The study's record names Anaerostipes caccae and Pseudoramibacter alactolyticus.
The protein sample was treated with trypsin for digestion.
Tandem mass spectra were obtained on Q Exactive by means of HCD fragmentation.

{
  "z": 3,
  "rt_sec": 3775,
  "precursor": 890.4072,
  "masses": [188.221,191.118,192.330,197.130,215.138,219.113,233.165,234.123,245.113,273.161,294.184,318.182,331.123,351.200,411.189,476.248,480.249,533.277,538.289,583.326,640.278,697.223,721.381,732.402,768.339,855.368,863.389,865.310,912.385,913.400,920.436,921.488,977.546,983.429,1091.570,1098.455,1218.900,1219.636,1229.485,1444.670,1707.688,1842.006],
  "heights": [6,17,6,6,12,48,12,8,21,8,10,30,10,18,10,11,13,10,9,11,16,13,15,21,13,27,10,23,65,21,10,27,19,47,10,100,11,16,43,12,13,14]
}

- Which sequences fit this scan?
  1. FAVIGTNFITDNFMDAGSQC[+57.0215]EGFK [very strong, 99%]

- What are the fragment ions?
  * 191.118 = a2
* 197.130 = IT-H2O internal
* 215.138 = IT internal
* 219.113 = b2
* 294.184 = y2
* 318.182 = b3
* 331.123 = TDN internal
* 351.200 = y3
* 480.249 = y4
* 640.278 = y5
* 768.339 = y6
* 855.368 = y7
* 912.385 = y8
* 983.429 = y9
* 1098.455 = y10
* 1229.485 = y11

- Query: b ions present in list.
  b2 and b3.

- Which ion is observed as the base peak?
  At m/z 1098.455: y10, corresponding to the last 10 residues (DAGSQCEGFK), charge 1+.

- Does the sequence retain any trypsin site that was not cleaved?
  None were missed.